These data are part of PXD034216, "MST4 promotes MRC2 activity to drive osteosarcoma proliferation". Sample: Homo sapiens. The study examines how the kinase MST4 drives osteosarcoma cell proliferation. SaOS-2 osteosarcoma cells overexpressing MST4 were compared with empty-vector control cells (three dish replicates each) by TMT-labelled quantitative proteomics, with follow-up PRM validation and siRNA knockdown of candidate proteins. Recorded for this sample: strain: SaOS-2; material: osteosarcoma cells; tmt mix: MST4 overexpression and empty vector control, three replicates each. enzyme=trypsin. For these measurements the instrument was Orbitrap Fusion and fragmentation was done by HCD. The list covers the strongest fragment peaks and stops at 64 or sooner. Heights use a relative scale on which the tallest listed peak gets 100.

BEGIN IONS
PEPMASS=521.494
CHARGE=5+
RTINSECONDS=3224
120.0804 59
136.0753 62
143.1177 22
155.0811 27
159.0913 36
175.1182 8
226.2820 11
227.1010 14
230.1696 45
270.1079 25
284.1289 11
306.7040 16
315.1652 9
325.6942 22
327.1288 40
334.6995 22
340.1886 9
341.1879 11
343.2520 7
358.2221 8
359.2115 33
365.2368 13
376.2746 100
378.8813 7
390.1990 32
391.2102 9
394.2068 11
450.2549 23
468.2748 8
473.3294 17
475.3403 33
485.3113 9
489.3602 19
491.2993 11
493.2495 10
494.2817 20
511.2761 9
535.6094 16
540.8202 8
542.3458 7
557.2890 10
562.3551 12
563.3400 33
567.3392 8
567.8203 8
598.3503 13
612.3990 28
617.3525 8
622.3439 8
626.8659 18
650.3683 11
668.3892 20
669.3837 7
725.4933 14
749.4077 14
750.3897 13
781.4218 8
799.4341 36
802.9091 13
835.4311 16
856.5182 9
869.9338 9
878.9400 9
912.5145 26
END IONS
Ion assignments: 376.2746 [y1], 475.3403 [y2], 612.3990 [y3], 306.7040 [y3(2+)], 725.4933 [y4], 856.5182 [y5], 485.3113 [y6(2+)], 598.3503 [y8(2+)], 626.8659 [y9(2+)], 468.2748 [b2], 567.3392 [b3], 668.3892 [b4], 334.6995 [b4(2+)], 799.4341 [b5], 912.5145 [b6], 540.8202 [y7-H2O(2+)], 325.6942 [b4-H2O(2+)], 781.4218 [b5-H2O], 391.2102 [b5-H2O(2+)], 270.1079 [internal PGD], 327.1288 [internal PGDG], 230.1696 [intact tag]
Assignment: (tmt)-HTVTMIPGDGIGPELMLHVK(tmt) 99%
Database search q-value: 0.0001 | Protein match: Isocitrate dehydrogenase [NAD] subunit gamma, mitochondrial (IDH3G, P51553) | Organism: Homo sapiens | Order not shown by the fragments: H1-T2, P7-I11, P13-E14